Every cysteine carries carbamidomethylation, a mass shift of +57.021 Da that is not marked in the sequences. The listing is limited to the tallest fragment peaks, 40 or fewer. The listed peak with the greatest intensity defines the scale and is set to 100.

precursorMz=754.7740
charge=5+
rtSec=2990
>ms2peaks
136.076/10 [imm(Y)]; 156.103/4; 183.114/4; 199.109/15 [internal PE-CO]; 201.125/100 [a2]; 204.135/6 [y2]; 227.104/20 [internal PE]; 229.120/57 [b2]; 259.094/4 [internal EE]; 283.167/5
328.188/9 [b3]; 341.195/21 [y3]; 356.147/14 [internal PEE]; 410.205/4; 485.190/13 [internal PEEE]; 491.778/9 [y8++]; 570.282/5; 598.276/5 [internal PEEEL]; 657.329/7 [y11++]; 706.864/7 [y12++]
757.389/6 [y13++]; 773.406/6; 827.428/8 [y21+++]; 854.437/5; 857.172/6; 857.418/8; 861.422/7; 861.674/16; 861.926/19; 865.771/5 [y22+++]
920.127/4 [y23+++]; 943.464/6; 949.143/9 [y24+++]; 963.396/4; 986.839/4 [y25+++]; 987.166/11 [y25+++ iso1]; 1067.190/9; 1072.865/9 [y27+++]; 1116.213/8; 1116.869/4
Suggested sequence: DIVPEEELSYDYSGRYLNLTVSEDKERLDHGK, 0.90
Elemental formula: C164H253N43O59 | Calculated monoisotopic mass: 3768.8119 Da | Precursor mass error: +5.8 ppm | Explained intensity: 74% | Source protein: Histone-lysine N-methyltransferase SETMAR (SETMAR, Q53H47) | Position in protein: 251-282 | Observed mass: 3768.834 Da

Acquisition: In terms of species, the sample is from Homo sapiens. The protease here was trypsin. Fragmented by HCD.